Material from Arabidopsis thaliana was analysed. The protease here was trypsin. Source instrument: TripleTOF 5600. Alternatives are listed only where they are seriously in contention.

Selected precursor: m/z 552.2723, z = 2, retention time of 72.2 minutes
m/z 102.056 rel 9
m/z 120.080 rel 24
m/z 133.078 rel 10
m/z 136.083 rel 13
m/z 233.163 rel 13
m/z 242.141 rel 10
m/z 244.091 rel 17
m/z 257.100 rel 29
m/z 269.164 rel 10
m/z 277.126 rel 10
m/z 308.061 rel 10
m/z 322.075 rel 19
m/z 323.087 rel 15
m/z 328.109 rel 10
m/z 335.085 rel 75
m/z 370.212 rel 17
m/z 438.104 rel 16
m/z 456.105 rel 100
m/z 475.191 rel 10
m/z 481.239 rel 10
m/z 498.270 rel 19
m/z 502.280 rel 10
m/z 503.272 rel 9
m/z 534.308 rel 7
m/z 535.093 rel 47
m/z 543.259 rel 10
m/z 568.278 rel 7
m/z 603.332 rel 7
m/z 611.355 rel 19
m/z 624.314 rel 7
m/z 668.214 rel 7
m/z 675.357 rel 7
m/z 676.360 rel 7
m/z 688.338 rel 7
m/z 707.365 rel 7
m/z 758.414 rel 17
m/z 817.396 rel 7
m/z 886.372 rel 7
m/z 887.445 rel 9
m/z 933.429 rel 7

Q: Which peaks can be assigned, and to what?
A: imm(F) 120.080; y5 611.355; y4 498.270; y3 370.212; y6 758.414; y2 269.164; b3-H2O 328.109; b4-H2O 475.191; y4-NH3 481.239; parent-H2O^2+ 543.259; a1 102.056; y7 887.445

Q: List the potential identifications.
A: ESEFLQTLH [firm, 99%]

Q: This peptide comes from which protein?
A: ATP sulfurylase 1, chloroplastic (APS1, Q9LIK9), residues 108 to 116 (not unique: other genes encoding it, 2).

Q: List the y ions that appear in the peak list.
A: y2, y3, y4, y5, y6 and y7.